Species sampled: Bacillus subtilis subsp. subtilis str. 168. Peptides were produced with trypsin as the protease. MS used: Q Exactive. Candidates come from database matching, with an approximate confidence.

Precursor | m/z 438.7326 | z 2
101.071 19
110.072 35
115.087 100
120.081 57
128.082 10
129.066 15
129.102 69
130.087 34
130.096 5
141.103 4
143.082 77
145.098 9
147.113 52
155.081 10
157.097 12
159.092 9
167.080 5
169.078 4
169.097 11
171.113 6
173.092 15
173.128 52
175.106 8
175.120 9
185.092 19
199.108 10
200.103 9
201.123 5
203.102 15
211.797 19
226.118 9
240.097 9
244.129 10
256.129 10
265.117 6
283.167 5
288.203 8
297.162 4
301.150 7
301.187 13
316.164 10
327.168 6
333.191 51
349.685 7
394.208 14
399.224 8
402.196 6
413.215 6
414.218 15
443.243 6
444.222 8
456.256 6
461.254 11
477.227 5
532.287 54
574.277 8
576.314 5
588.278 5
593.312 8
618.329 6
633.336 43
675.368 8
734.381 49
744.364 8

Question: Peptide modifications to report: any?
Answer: None.

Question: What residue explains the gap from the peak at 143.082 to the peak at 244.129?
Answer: With a residue mass of 101.048, threonine (T) matches the gap of 101.047.

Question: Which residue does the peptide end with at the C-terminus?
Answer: Lysine, symbol K.

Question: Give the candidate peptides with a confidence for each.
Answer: AATTAQWK
Estimated probability: 99%

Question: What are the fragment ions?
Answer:
Q immonium: 101.071
a2: 115.087
y1-H2O: 129.102
y1-NH3: 130.087
b2: 143.082
int AT-CO: 145.098
y1: 147.113
int AT-H2O: 155.081
W immonium: 159.092
int AT: 173.092
int TT-CO: 175.106
int TT-H2O: 185.092
int AQ: 200.103
int TT: 203.102
b3-H2O: 226.118
b3: 244.129
int TAQ: 301.150
y2-NH3: 316.164
b4-H2O: 327.168
y2: 333.191
y7-H2O^2: 394.208
int TTAQ: 402.196
y3-H2O: 443.243
y3-NH3: 444.222
y3: 461.254
y4: 532.287
y5: 633.336
y6: 734.381